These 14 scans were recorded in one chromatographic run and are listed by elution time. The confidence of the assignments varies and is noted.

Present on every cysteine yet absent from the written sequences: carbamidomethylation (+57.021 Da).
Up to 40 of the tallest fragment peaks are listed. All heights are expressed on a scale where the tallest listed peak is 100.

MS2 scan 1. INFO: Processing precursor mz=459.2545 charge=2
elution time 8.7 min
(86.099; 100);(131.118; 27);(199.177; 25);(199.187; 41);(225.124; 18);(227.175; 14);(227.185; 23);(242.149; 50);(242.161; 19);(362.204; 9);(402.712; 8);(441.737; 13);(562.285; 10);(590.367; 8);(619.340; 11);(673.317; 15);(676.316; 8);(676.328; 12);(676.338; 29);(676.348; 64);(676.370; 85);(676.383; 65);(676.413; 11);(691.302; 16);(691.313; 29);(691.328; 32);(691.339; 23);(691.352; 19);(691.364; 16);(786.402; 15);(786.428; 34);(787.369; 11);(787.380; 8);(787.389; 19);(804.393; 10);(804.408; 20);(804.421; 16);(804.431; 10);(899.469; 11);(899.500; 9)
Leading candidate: LQGGSLGSAK
Confidence in the match: high
Modified residues: none; Theoretical neutral mass: 916.4978 Da; Precursor error: -3.6 ppm; Observed mass: 916.494 Da
Ion assignments: 362.204 [y4], 619.340 [y7], 676.370 [y8], 804.421 [y9], 402.712 [y9^2+], 242.149 [b2], 786.402 [y9-H2O], 787.389 [y9-NH3], 225.124 [b2-NH3], 86.099 [L/I immonium]

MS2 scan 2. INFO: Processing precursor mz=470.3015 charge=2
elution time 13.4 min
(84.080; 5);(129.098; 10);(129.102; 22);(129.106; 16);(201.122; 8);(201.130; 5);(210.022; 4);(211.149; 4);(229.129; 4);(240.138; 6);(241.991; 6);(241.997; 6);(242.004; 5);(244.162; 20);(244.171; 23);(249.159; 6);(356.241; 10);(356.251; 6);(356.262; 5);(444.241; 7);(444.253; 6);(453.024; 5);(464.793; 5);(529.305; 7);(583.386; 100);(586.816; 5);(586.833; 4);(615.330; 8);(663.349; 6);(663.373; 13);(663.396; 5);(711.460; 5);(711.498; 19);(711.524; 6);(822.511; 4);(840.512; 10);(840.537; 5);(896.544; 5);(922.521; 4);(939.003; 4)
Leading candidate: VEKPLVVR
Confidence in the match: high
Modified residues: none; Theoretical neutral mass: 938.5913 Da; Precursor error: -3.0 ppm; Observed mass: 938.588 Da
Ion assignments: 583.386 [y5], 711.498 [y6], 356.251 [y6^2+], 840.537 [y7], 822.511 [y7-H2O], 201.122 [a2], 84.080 [K-NH3 immonium]

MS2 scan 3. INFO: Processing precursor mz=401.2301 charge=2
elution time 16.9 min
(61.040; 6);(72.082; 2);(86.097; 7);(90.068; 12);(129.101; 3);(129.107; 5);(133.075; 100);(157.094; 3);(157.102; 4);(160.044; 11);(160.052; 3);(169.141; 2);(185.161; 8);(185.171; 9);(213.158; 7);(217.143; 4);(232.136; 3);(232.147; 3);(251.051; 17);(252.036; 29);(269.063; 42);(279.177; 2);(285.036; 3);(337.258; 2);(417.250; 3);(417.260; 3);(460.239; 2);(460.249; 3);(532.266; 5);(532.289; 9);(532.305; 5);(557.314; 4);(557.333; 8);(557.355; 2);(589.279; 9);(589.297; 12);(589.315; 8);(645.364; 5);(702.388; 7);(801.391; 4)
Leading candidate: VLELDGR
Confidence in the match: moderate
Alternatives: VGLAGTAGR - very low
More than one peptide fits the precursor and some of the fragments.
Observed mass: 800.446 Da
Ion assignments (top candidate): 232.136 [y2], 460.249 [y4], 589.297 [y5], 702.388 [y6], 213.158 [b2], 185.161 [a2], 72.082 [V immonium], 86.097 [L/I immonium]

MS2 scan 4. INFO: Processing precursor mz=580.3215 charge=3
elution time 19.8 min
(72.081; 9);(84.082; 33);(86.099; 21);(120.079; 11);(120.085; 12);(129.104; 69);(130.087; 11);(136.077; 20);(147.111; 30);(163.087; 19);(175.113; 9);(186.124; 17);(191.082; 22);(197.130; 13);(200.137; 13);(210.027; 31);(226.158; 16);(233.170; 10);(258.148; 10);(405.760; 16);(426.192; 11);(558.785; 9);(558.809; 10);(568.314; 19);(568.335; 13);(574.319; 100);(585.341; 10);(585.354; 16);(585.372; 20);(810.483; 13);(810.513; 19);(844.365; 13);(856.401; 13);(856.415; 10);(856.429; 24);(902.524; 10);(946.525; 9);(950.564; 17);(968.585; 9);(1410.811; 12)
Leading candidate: EAKDLVDGTPKPVLEK
Confidence in the match: high
Modified residues: none; Theoretical neutral mass: 1737.9513 Da; Precursor error: -4.9 ppm; Observed mass: 1737.943 Da
Ion assignments: 147.111 [y1], 585.354 [y5], 810.513 [y7], 405.760 [y7^2+], 968.585 [y9], 1410.811 [y13], 129.104 [y1-H2O], 130.087 [y1-NH3], 258.148 [y2-H2O], 568.335 [y5-NH3], 950.564 [y9-H2O], 426.192 [b4-H2O], 574.319 [precursor-H2O^3+], 72.081 [V immonium], 84.082 [K-NH3 immonium], 86.099 [L/I immonium]

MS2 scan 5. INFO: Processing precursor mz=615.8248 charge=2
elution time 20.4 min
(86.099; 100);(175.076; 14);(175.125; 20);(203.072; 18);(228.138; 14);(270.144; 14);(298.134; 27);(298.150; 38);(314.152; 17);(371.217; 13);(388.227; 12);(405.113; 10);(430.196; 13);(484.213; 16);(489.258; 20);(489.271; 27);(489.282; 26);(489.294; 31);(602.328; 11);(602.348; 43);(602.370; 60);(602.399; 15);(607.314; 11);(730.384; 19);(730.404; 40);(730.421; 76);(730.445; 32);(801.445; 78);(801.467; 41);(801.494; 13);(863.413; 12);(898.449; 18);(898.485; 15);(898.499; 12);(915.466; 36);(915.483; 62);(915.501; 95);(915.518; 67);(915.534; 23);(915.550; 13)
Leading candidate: DSINAQLTNVR
Confidence in the match: very high
Modified residues: none; Theoretical neutral mass: 1229.6364 Da; Precursor error: -1.1 ppm; Observed mass: 1229.635 Da
Ion assignments: 388.227 [y3], 489.282 [y4], 602.370 [y5], 730.421 [y6], 801.467 [y7], 915.501 [y8], 430.196 [b4], 898.485 [y8-NH3], 298.134 [b3-H2O], 484.213 [b5-NH3], 607.314 [precursor-NH3^2+], 228.138 [IN internal], 86.099 [L/I immonium]

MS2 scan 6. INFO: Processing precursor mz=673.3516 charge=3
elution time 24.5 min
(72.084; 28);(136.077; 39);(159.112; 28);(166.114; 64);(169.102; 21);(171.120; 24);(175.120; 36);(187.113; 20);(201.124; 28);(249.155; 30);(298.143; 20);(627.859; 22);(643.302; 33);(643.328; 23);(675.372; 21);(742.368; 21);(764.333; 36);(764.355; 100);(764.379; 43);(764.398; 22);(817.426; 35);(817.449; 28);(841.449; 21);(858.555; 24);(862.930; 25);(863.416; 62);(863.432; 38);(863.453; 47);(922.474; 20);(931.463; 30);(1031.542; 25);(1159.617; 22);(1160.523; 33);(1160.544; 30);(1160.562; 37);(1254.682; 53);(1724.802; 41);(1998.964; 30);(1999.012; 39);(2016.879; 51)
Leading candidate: YLSREDVPAEVVEAERR
Confidence in the match: high
Modified residues: none; Theoretical neutral mass: 2017.0229 Da; Precursor error: +5.0 ppm; Observed mass: 2017.033 Da
Ion assignments: 175.120 [y1], 166.114 [y2^2+], 1254.682 [y11], 764.355 [b6], 863.432 [b7], 1160.562 [b10], 922.474 [b16^2+], 643.328 [y5-NH3], 841.449 [y7-NH3], 862.930 [y15-NH3^2+], 298.143 [PAE internal], 136.077 [Y immonium]

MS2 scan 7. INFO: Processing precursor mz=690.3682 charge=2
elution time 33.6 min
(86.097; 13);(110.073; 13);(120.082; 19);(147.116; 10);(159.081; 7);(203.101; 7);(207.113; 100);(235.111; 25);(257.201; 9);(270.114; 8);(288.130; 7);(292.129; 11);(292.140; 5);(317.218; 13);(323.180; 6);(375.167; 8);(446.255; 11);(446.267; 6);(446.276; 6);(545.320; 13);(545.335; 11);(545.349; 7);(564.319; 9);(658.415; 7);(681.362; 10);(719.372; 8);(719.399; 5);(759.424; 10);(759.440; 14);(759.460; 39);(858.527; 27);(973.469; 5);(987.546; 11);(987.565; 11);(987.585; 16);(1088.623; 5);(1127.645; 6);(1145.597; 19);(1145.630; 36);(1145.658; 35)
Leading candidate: SFGTEVTIVEGLK
Confidence in the match: very high
Modified residues: none; Theoretical neutral mass: 1378.7344 Da; Precursor error: -9.1 ppm; Observed mass: 1378.722 Da
Ion assignments: 317.218 [y3], 446.255 [y4], 545.335 [y5], 658.415 [y6], 759.460 [y7], 858.527 [y8], 987.565 [y9], 1088.623 [y10], 1145.630 [y11], 235.111 [b2], 292.129 [b3], 1127.645 [y11-H2O], 564.319 [y11-H2O^2+], 375.167 [b4-H2O], 207.113 [a2], 681.362 [precursor-H2O^2+], 86.097 [L/I immonium], 120.082 [F immonium]

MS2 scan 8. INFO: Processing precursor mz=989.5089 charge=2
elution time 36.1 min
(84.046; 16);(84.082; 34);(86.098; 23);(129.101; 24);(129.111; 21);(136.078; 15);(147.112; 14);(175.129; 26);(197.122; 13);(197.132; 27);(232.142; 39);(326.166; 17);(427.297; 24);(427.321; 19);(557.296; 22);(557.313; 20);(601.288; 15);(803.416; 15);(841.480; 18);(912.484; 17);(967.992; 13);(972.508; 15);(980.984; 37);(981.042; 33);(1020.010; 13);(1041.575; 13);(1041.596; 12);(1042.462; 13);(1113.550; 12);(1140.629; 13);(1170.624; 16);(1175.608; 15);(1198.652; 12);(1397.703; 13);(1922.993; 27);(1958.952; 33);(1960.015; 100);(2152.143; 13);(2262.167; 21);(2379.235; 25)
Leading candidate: QIYTGEVLRDFVPVEGR
Confidence in the match: low
Observed mass: 1977.003 Da
Ion assignments: 232.142 [y2], 557.296 [y5], 1175.608 [b10], 1170.624 [y10-NH3], 86.098 [L/I immonium], 136.078 [Y immonium]

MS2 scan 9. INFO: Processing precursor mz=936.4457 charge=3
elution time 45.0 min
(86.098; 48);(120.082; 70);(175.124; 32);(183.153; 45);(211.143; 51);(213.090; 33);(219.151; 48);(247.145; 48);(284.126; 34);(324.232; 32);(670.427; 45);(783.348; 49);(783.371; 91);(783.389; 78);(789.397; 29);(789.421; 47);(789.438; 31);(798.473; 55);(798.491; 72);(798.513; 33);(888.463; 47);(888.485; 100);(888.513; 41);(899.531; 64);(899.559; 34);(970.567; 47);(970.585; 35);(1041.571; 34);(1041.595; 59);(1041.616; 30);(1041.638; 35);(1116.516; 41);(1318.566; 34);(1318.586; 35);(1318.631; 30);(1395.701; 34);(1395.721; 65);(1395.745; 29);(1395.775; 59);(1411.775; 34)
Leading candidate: VFAEQEGLEYPLLSDFWPHGETSR
Confidence in the match: low
Observed mass: 2806.315 Da
Ion assignments: 783.371 [y7], 1116.516 [y9], 1318.586 [y11], 247.145 [b2], 219.151 [a2], 86.098 [L/I immonium], 120.082 [F immonium]

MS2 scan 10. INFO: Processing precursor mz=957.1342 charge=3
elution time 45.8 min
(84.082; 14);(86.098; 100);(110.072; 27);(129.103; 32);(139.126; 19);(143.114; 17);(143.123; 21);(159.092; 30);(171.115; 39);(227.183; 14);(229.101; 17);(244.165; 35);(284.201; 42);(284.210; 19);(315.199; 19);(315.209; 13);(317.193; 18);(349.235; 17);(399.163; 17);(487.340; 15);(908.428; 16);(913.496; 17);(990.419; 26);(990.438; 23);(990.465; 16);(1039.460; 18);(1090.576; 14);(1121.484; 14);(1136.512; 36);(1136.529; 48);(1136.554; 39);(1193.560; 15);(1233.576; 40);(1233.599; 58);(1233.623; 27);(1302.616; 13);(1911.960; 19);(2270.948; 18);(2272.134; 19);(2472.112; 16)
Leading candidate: GILLSNPGGPGGEGLWMPMMMKEELPK
Confidence in the match: high
Modified residues: none; Theoretical neutral mass: 2868.4046 Da; Precursor error: -8.3 ppm; Observed mass: 2868.381 Da
Ion assignments: 244.165 [y2], 1136.554 [y9], 1233.599 [y10], 1136.529 [y21^2+], 1193.560 [y22^2+], 171.115 [b2], 284.201 [b3], 129.103 [y1-H2O], 229.101 [MP internal], 84.082 [K-NH3 immonium], 86.098 [L/I immonium], 159.092 [W immonium]

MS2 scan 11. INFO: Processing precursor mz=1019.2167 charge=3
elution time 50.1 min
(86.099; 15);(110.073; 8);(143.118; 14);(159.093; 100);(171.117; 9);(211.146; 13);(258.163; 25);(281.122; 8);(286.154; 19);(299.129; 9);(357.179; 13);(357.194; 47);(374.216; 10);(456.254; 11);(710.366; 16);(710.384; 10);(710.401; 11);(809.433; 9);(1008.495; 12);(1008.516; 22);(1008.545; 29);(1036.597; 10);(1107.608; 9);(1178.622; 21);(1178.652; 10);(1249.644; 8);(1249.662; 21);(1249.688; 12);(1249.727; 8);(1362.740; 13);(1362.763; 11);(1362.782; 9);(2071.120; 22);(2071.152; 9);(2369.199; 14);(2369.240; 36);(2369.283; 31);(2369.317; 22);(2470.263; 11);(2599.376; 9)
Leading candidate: AVWVETPSNPLLGITDIAAVAQVAHQAGAR
Confidence in the match: high
Modified residues: none; Theoretical neutral mass: 3054.6251 Da; Precursor error: +1.0 ppm; Observed mass: 3054.628 Da
Ion assignments: 374.216 [y4], 710.366 [y7], 809.433 [y8], 1008.545 [y10], 1107.608 [y11], 1178.652 [y12], 1249.688 [y13], 1362.763 [y14], 1036.597 [y21^2+], 171.117 [b2], 357.194 [b3], 456.254 [b4], 286.154 [y3-NH3], 143.118 [a2], 211.146 [PL internal], 86.099 [L/I immonium], 110.073 [H immonium], 159.093 [W immonium]

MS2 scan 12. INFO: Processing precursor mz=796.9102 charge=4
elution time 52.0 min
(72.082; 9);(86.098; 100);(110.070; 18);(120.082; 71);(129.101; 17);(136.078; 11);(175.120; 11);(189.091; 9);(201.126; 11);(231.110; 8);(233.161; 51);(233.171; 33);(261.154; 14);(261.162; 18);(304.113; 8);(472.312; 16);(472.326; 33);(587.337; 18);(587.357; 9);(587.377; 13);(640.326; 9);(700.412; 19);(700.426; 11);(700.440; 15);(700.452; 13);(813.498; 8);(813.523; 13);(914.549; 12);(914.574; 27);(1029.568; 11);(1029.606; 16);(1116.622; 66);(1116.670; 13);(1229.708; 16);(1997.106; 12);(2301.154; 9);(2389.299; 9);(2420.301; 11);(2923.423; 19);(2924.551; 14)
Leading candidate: LFTSESVTEGHPDKIADQISDTILDALLR
Confidence in the match: high
Modified residues: none; Theoretical neutral mass: 3183.6299 Da; Precursor error: -5.7 ppm; Observed mass: 3183.612 Da
Ion assignments: 175.120 [y1], 472.326 [y4], 587.357 [y5], 700.440 [y6], 813.523 [y7], 914.574 [y8], 1029.606 [y9], 1116.622 [y10], 1229.708 [y11], 1997.106 [y18], 261.162 [b2], 233.171 [a2], 201.126 [VT internal], 72.082 [V immonium], 86.098 [L/I immonium], 110.070 [H immonium], 120.082 [F immonium]

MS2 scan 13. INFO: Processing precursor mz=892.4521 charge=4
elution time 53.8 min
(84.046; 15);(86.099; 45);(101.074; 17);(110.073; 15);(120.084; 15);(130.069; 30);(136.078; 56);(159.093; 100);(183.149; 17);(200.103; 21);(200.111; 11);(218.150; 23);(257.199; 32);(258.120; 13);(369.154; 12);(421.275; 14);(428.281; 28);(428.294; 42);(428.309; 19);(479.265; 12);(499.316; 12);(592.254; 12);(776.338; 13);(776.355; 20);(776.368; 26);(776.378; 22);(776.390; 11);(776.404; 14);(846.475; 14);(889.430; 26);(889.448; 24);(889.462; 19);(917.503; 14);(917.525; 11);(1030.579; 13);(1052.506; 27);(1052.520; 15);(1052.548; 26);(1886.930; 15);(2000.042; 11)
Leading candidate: GSHFYLALYWAQELAQQTDDAKLAEAFAPLAK
Confidence in the match: high
Modified residues: none; Theoretical neutral mass: 3565.7882 Da; Precursor error: -2.5 ppm; Observed mass: 3565.779 Da
Ion assignments: 218.150 [y2], 428.281 [y4], 499.316 [y5], 846.475 [y8], 917.503 [y9], 1030.579 [y10], 592.254 [b5], 776.368 [b7], 889.462 [b8], 1052.520 [b9], 200.103 [AQ internal], 86.099 [L/I immonium], 110.073 [H immonium], 136.078 [Y immonium], 159.093 [W immonium]

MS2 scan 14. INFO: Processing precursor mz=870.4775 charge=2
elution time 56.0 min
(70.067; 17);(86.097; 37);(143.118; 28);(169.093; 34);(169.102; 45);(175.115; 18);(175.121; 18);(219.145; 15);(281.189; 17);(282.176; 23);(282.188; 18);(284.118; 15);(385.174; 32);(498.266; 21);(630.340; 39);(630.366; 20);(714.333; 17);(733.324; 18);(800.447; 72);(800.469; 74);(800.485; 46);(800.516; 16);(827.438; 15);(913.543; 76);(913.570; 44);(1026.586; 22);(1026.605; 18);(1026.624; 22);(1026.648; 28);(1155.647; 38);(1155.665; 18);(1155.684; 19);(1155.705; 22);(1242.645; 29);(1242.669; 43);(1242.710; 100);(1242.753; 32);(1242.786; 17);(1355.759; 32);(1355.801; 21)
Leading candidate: TDPALSELLGLALEAAR
Confidence in the match: very high
Modified residues: none; Theoretical neutral mass: 1738.9465 Da; Precursor error: -3.5 ppm; Observed mass: 1738.940 Da
Ion assignments: 175.121 [y1], 630.366 [y6], 800.469 [y8], 913.543 [y9], 1026.624 [y10], 1155.665 [y11], 1242.710 [y12], 1355.801 [y13], 385.174 [b4], 714.333 [b7], 70.067 [P immonium], 86.097 [L/I immonium]

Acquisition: Species sampled: Streptomyces globisporus. Cleaved with trypsin. Instrument of acquisition: TripleTOF 5600.